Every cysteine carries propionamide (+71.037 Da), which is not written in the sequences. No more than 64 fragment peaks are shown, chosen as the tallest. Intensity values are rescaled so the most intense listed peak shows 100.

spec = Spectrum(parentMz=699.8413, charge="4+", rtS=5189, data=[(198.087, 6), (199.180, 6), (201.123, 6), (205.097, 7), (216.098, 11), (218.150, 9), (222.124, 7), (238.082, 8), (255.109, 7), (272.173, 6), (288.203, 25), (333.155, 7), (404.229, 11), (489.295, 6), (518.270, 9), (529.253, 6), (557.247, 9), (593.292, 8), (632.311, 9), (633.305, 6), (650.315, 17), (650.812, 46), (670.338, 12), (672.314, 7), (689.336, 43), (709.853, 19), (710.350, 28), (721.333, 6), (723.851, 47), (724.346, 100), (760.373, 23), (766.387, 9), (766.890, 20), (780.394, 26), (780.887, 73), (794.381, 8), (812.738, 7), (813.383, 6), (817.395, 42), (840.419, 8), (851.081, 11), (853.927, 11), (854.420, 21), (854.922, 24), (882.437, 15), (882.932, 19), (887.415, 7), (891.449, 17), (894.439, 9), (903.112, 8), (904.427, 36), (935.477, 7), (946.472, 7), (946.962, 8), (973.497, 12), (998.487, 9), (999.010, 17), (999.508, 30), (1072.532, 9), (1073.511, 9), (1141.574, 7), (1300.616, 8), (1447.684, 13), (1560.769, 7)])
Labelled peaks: 198.087 [b3-H2O], 201.123 [y2-NH3], 205.097 [internal FG], 216.098 [b3], 218.150 [y2], 333.155 [internal FGQ], 404.229 [y3], 518.270 [y4], 529.253 [a6], 557.247 [b6], 593.292 [b11++], 632.311 [y5], 650.812 [b12++], 670.338 [b7], 672.314 [y6-NH3], 689.336 [y6], 724.346 [b13++], 760.373 [y7], 780.887 [b14++], 817.395 [b8], 854.420 [b15++], 854.922 [b15++ M+1], 882.932 [b16++], 887.415 [y9-NH3], 904.427 [y9], 946.962 [b17++], 973.497 [b9], 1300.616 [b12], 1447.684 [b13], 1560.769 [b14]
ID: SGAFGHLFRPDN[Deamidated]FIFGQSGAGNNWAK
Estimated probability: 0.95
Close rivals: none close
Modified residues: deamidation on N12
Elemental formula: C128H178N36O36
Error: +5.6 ppm
Matched intensity: 58%
Backbone bonds with an ion: 18 of 25
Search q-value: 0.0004
From protein: Tubulin beta-3 chain (TUBB3, Q13509)
Residues: 78-103
Protein's organism: Homo sapiens

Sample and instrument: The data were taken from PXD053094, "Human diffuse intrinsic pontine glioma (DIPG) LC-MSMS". The specimen is from Homo sapiens. Recorded for this sample: material: anti-Flag immunoprecipitate from whole-cell lysate; extract: Flag affinity pull-down, SDS-PAGE gel bands. Proteins were cut into peptides with trypsin. MS instrument: Q Exactive HF | fragmentation: HCD.